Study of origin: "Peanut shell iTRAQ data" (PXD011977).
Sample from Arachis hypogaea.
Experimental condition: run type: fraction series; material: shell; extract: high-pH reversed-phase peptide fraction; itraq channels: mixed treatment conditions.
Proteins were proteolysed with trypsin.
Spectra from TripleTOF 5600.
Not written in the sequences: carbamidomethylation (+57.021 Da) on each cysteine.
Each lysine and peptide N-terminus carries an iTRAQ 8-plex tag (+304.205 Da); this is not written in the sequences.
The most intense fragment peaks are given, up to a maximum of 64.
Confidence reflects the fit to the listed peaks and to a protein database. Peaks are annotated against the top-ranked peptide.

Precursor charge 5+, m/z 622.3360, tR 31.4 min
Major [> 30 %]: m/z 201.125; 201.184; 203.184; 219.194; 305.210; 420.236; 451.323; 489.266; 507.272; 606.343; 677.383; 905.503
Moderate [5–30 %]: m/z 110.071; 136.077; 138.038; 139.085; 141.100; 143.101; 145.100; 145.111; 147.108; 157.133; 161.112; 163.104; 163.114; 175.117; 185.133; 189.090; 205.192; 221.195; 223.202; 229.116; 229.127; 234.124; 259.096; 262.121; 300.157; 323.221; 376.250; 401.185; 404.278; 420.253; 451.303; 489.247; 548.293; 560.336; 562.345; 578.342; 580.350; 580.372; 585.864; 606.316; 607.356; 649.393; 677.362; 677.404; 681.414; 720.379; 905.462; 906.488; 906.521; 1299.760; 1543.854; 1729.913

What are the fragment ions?
451.323 [y1 +K]; 580.350 [y2 +E]; 681.414 [y3 +T]; 585.864 [y5++ +GK]; 1299.760 [y6 +E]; 1543.854 [y8 +ED]; 1729.913 [y10 +GE]; 420.236 [b1 +N(deam)]; 507.272 [b2 +S]; 606.343 [b3 +V]; 677.383 [b4 +A]; 905.503 [b6 +LD]; 562.345 [y2-H2O]; 489.266 [b2-H2O]; 578.342 [a3]; 300.157 [internal-ALD]

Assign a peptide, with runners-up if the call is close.
N(deam)SVALDIVNFGEEDEGKTEK (confidence 0.98)

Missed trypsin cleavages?
Yes; the enzyme missed 1, after K17.